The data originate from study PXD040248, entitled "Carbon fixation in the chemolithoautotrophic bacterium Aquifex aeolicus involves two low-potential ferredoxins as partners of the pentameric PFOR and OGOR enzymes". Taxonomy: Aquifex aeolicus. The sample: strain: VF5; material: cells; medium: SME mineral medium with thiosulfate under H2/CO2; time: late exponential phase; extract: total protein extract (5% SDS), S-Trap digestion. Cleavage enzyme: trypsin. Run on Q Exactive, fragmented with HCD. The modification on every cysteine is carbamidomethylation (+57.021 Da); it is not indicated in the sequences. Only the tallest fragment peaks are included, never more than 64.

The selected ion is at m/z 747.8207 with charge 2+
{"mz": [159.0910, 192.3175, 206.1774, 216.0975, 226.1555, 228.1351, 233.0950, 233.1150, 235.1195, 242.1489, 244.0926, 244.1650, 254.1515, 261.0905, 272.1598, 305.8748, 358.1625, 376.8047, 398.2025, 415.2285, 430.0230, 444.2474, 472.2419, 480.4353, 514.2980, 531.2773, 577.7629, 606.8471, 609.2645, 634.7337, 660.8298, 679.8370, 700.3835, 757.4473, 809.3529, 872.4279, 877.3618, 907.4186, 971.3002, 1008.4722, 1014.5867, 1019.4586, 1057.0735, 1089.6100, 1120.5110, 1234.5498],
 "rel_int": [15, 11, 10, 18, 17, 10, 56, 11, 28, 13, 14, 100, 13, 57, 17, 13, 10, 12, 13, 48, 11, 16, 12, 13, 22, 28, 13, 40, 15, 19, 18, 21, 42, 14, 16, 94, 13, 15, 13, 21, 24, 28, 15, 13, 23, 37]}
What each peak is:
159.09,immonium W
216.10,NT internal
226.16,y2-H2O
233.10,a2
244.09,EN internal
244.17,y2
261.09,b2
398.20,y4-NH3
415.23,y4
514.30,y5
609.26,y11-NH3++
700.38,y6
872.43,y8
1019.46,y9
1120.51,y10
1234.55,y11
First choice: MENTM[Oxidation]GDWVGNPK 0.99
Modified residues: oxidation on M5
Formula: C62H95N17O22S2
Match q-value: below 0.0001
Protein match: Outer membrane protein c (oprC, O66812)
Position in protein: 455-467
Order not shown by the fragments: M1-E2, G6-D7, G10-N11, P12-K13